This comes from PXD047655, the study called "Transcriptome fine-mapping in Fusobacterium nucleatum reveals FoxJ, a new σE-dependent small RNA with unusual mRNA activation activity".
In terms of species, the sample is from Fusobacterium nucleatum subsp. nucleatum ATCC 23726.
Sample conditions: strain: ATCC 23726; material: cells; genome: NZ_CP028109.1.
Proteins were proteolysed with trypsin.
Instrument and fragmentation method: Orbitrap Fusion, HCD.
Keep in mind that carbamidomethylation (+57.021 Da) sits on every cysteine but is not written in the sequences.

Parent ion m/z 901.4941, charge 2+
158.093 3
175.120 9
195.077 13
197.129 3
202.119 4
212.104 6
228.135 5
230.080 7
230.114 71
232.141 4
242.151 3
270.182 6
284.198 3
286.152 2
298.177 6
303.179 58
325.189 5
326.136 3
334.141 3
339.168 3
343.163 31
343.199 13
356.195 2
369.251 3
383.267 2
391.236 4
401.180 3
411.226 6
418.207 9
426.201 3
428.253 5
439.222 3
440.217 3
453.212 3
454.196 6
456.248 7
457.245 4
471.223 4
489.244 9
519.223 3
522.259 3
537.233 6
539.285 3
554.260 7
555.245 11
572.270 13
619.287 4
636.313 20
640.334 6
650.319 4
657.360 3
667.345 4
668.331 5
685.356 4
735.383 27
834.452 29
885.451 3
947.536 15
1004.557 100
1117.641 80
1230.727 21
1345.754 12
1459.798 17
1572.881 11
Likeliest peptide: TQLNDIIGLVVFADAGR 50% / TQLNDIIGIVVFADAGR 50%
Peak assignments (first sequence): y10 (1004.56), y11 (1117.64), b2 (230.11), y3 (303.18), int(LND) (343.16), y8 (834.45), y7 (735.38), y12 (1230.73), y6 (636.31), y14 (1459.80), y9 (947.54), b3 (343.20), b5 (572.27), y13 (1345.75), y15 (1572.88), b5-NH3 (555.25), y1 (175.12), y5 (489.24), y4 (418.21), b5-H2O (554.26), int(ND) (230.08), int(LNDI) (456.25), int(GLV) (270.18), b2-H2O (212.10), b3-H2O (325.19), b6-NH3 (668.33), int(LN) (228.14), int(QLND) (471.22), y2 (232.14), b4 (457.25), b6-H2O (667.35), b6 (685.36), y6-NH3 (619.29), a2 (202.12), int(GLVV) (369.25), b4-NH3 (440.22), y4-NH3 (401.18), int(IIG) (284.20), y1-NH3 (158.09), int(QL) (242.15), int(FAD) (334.14), a6 (657.36), int(IGLV) (383.27), y3-NH3 (286.15), int(QLN) (356.20)